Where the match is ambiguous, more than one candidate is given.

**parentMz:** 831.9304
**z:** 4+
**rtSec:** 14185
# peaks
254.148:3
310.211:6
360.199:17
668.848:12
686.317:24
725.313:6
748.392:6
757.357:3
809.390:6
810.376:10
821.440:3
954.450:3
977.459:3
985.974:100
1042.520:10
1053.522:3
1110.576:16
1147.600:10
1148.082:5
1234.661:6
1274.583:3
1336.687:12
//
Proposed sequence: ISAAAADSGIGLTLLPVLYSHAGFGGQAPNDGQR
Confidence: 0.60
Close rivals: anything else [0.40]
Explained peaks:
  985.97 y19(2+)
  686.32 y6
  360.20 y3
  1110.58 b13-H2O
  1042.52 y20(2+)
  310.21 int(LPV)
  757.36 y7
  977.46 y19-NH3(2+)
  1274.58 y13
  254.15 b3-H2O

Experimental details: Species: Pseudomonas putida KT2440. The proteins underwent trypsin digestion. The data come from LTQ Orbitrap XL.